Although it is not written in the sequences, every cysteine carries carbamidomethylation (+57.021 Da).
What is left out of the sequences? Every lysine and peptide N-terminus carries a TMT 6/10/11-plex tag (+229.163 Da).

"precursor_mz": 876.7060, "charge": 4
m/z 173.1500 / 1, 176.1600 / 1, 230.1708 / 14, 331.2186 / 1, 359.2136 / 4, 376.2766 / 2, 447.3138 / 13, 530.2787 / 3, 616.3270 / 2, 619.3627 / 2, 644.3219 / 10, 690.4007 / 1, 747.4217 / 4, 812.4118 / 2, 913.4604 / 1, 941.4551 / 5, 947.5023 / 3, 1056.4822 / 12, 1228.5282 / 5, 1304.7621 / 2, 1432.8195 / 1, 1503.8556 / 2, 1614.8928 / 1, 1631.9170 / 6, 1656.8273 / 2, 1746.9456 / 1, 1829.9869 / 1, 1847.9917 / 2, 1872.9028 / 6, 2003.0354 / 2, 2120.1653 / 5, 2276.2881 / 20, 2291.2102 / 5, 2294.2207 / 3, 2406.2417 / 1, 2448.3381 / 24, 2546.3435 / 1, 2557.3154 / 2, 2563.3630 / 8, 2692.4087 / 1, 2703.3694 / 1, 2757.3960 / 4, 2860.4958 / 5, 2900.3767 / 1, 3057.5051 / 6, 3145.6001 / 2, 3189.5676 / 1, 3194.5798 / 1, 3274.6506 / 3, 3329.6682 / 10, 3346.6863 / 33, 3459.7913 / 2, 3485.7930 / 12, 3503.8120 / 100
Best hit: EGNNPAEN(deam)GDAKTDQAQKAEGAGDAK
Confidence in the match: 99%
PTMs: deamidation on N8
Molecular formula: C134[13C]16H243N37[15N]4O54
Calculated mass: 3502.7947 Da
Mass error: +0.0 ppm
Intensity explained: 77%
Source protein: Non-histone chromosomal protein HMG-17 (HMGN2, P05204)
Residues: 65-90
Residues the ladder does not order: G2-N3, P5-A6, G9-D10, A11-K12, A19-E20, G23-D24
Fragment annotation:
- precursor+, 3503.8120
- y18+, 2448.3381
- y16+, 2276.2881
- tag ion, 230.1708
- y2+, 447.3138
- b8+, 1056.4822
- b4+, 644.3219
- y19+, 2563.3630
- b14+, 1872.9028
- b24+, 3057.5051
- y12+, 1631.9170
- y22+, 2860.4958
- b7+, 941.4551
- b10+, 1228.5282
- y6+, 747.4217
- b1+, 359.2136
- b20+, 2757.3960
- y8+, 947.5023
- b3+, 530.2787
- y25+, 3145.6001
- y1+, 376.2766
- y14+, 1847.9917
- b18+, 2557.3154
- y4+, 619.3627
- a4+, 616.3270
- b6+, 812.4118
- y11+, 1503.8556
- y9+, 1304.7621
- b12+, 1656.8273
- y13+, 1746.9456
- a1+, 331.2186
- y12-NH3+, 1614.8928
- y14-H2O+, 1829.9869
- a7+, 913.4604
- y10+, 1432.8195
- y19-NH3+, 2546.3435
- y20+, 2692.4087
- y5+, 690.4007

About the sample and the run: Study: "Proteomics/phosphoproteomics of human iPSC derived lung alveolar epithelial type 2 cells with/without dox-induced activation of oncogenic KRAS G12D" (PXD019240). This one is from Homo sapiens. Recorded for this sample: strain: iPSC line with NKX2-1 GFP and SFTPC tdTomato reporters; material: iPSC-derived alveolar epithelial type 2 cells; genotype: doxycycline-inducible KRAS G12D in AAVS1; extract: whole proteome; tmt mix: doxycycline vs vehicle. Proteolysis was carried out with trypsin. Acquired on Q Exactive HF-X. The peak lists were processed by MaxQuant, which moves fragments of known charge to their 1+ m/z.